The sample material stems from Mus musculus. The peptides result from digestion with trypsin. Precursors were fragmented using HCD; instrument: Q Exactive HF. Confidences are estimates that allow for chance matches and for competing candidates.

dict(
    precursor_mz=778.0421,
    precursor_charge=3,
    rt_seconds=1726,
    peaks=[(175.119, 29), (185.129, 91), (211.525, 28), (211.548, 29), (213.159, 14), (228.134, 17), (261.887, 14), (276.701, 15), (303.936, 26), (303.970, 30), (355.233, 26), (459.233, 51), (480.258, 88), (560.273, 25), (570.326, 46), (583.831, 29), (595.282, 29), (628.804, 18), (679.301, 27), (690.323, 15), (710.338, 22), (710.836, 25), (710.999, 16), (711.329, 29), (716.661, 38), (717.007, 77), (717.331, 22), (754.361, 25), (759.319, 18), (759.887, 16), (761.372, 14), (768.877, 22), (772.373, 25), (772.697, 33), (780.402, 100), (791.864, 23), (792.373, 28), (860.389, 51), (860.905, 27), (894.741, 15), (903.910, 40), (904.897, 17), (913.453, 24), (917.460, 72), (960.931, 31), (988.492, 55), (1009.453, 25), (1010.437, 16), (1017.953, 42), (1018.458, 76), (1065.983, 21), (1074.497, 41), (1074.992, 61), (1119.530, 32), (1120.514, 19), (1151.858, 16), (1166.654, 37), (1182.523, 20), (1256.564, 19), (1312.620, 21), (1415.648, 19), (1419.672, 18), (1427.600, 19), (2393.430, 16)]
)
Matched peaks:
780.40  y(7)
185.13  b(2)
480.26  y(4)
1018.46  y(17)^2 13C
917.46  y(8)
1074.99  y(18)^2 13C
988.49  y(9)
459.23  y(8)^2
860.39  y(14)^2
1017.95  y(17)^2
1074.50  y(18)^2
903.91  y(15)^2
1119.53  y(10)
960.93  y(16)^2
595.28  y(5)
175.12  y(1)
792.37  y(13)^2 13C
860.91  b(15)-NH3^2
710.84  y(12)^2 13C
560.27  y(10)^2
1009.45  y(17)-NH3^2
754.36  y(19)^3
772.37  prec-NH3^3
913.45  b(8)
791.86  y(13)^2
710.34  y(12)^2
1065.98  y(18)-NH3^2
1415.65  b(12)
1419.67  y(12)
628.80  y(11)^2
228.13  int. LN
Match: ALLNNSHYYHMAHGKDFASR, probability 99%
Calculated monoisotopic mass: 2331.0967 Da | Mass error: +3.3 ppm | Explained intensity: 61% | Bonds covered: 16 of 19 | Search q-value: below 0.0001 | Neutral mass: 2331.104 Da | Stretches of unproven order: G14-K15, F17-S19